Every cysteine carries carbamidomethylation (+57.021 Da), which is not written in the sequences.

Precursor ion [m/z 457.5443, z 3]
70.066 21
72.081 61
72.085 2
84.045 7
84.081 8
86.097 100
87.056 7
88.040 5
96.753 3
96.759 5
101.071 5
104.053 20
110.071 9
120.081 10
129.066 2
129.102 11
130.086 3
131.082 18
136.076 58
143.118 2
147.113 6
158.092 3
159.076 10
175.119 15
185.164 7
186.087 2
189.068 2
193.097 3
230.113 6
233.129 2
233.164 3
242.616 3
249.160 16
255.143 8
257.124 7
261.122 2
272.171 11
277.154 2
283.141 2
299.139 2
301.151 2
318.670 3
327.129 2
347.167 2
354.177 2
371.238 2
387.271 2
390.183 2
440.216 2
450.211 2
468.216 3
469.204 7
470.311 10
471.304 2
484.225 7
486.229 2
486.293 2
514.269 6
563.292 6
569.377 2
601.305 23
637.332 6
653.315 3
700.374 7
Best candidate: MGYYSTAIHGDR, fairly high, 90%
Modified residues: none | Theoretical neutral mass: 1369.6085 Da | Mass error: +1.9 ppm | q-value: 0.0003 | Source protein: RNA helicase (TRIADDRAFT_33552, B3SCV4) | Observed mass: 1369.611 Da
Peak annotations: 175.119 = y1 | 347.167 = y3 | 484.225 = y4 | 242.616 = y4++ | 189.068 = b2 | 158.092 = y1-NH3 | 86.097 = L/I immonium | 88.040 = D immonium | 104.053 = M immonium | 110.071 = H immonium | 136.076 = Y immonium

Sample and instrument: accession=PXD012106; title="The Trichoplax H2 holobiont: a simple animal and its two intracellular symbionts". The biological material was derived from Trichoplax sp. H2. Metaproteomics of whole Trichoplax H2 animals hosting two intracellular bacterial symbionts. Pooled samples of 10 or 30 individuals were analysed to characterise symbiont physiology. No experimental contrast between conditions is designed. Sample conditions: material: whole animals. Protease for the digest: trypsin. Instrument: Q Exactive; fragmentation: HCD.